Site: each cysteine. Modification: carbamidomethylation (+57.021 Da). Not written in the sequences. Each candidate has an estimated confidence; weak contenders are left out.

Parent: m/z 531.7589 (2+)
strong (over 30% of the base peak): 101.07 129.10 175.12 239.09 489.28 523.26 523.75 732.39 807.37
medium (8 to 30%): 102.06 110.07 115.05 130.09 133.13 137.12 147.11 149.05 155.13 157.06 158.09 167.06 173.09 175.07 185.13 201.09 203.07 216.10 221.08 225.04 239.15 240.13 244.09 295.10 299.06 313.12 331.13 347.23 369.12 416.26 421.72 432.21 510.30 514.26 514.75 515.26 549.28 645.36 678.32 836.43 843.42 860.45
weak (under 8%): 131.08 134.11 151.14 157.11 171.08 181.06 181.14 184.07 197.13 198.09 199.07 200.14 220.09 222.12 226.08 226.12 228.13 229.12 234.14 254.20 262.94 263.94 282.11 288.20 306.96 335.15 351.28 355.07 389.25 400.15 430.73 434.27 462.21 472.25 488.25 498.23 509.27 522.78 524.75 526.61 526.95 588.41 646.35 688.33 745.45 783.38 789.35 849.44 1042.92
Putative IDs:
  SDQSNPSTVK (confident)
PTMs: none; Theoretical neutral mass: 1061.4989 Da; Error: +4.1 ppm; Intensity explained: 25%; From protein: Caspase recruitment domain-containing protein 6 (CARD6, Q9BX69); Location: 944-953; Observed mass: 1061.503 Da; Order taken from the database: S1-D2, N5-P6, T8-V9
Explained peaks: 147.11 (y1+), 347.23 (y3+), 434.27 (y4+), 645.36 (y6+), 732.39 (y7+), 860.45 (y8+), 430.73 (y8++), 203.07 (b2+), 331.13 (b3+), 129.10 (y1-H2O+), 130.09 (y1-NH3+), 843.42 (y8-NH3+), 421.72 (y8-H2O++), 313.12 (b3-H2O+), 400.15 (b4-H2O+), 175.07 (a2+), 101.07 (Q immonium)

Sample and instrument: Species of origin: Homo sapiens. Sample conditions: extract: whole proteome; method: triplex SILAC (light/medium/heavy), basic reversed-phase fractionation, Q Exactive; silac mix: light DMSO, medium lenalidomide 1 uM, heavy lenalidomide 10 uM; fraction: 01. The protease here was trypsin. The fragments were produced by HCD.